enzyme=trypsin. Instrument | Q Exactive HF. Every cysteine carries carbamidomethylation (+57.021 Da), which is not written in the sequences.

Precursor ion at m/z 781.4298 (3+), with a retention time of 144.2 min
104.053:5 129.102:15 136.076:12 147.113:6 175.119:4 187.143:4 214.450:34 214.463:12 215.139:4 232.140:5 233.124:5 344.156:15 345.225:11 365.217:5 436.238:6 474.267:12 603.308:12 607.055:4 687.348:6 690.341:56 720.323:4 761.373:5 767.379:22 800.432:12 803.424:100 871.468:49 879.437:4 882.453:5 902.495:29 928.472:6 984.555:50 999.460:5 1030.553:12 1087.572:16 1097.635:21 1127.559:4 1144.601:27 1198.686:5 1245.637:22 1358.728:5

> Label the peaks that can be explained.
y1 +R 175.119 | y2 +G 232.140 | y3 +L 345.225 | y4 +E 474.267 | y5 +E 603.308 | y6 +S 690.341 | y7 +I 803.424 | y8 +V 902.495 | y9 +Q 1030.553 | y10 +G 1087.572 | y11 +G 1144.601 | y12 +T 1245.637 | y13 +L 1358.728 | b6 687.348 | b7 +I 800.432 | b8 +A 871.468 | b8++ 436.238 | b9 +I 984.555 | b10 +L 1097.635 | b11 +T 1198.686 | y11-NH3 1127.559 | LT-CO internal 187.143 | LT internal 215.139 | TGGQ internal 344.156 | imm. M 104.053

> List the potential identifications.
  KAMLQDIAILTGGQVISEELGR [almost certain]

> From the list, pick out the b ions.
b6, b7, b8, b9, b10 and b11.

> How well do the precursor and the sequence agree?
With a calculated m/z of 781.4298, the error comes to 0.0 ppm.

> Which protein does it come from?
Chaperonin GroEL (groEL, B9L698, Nautilia profundicola), residues 287 to 308.